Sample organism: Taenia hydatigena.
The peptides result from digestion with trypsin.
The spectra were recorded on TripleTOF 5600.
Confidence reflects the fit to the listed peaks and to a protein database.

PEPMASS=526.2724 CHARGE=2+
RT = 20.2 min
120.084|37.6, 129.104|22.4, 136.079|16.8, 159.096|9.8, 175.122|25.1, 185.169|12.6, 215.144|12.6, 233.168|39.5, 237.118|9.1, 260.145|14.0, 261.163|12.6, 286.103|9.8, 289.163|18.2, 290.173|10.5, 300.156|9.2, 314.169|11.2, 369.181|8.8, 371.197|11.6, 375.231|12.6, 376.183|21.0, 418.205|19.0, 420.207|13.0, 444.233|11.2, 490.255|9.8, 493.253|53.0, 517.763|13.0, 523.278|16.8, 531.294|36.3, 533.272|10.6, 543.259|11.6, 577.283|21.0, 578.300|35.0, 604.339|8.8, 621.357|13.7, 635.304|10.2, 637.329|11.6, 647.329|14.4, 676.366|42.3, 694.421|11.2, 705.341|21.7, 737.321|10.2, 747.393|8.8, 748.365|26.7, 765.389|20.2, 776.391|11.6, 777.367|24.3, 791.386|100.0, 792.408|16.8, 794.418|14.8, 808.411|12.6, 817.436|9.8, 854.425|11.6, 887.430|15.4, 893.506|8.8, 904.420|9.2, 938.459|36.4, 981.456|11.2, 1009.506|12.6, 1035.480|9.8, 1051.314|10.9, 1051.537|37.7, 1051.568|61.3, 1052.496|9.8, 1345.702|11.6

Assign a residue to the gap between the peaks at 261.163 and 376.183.
The spacing comes out at 115.020. That corresponds to aspartate (D), residue mass 115.027.

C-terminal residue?
Arginine, R.

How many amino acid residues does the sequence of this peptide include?
Number of residues: 9.

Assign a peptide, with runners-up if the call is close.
{"LFDVSDTVR": "firm, 99%"}

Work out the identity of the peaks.
175.122 = y1; 233.168 = a2; 237.118 = y4-NH3++; 261.163 = b2; 375.231 = y3; 376.183 = b3; 490.255 = y4; 517.763 = precursor-NH3++; 577.283 = y5; 676.366 = y6; 791.386 = y7; 938.459 = y8; 1051.537 = precursor